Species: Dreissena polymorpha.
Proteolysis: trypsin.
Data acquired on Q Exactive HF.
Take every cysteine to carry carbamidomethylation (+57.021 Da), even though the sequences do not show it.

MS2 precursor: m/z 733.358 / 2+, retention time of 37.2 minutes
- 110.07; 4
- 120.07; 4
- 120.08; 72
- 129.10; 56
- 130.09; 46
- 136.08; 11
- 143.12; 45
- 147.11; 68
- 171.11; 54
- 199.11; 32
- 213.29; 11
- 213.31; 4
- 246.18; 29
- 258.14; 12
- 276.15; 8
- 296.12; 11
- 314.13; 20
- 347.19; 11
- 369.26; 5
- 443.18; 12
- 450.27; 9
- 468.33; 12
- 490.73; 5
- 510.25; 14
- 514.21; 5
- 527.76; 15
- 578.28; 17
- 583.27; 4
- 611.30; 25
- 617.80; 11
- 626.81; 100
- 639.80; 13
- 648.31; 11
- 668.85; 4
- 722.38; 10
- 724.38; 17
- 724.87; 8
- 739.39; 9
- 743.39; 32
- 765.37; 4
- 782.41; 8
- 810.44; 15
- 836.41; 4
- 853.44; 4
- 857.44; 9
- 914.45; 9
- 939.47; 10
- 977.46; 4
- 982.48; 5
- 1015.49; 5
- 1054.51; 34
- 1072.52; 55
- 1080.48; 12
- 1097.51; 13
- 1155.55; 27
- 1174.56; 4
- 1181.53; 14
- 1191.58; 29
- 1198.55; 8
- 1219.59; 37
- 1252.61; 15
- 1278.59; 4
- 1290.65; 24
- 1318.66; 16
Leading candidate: unknown
Measured neutral mass: 1464.701 Da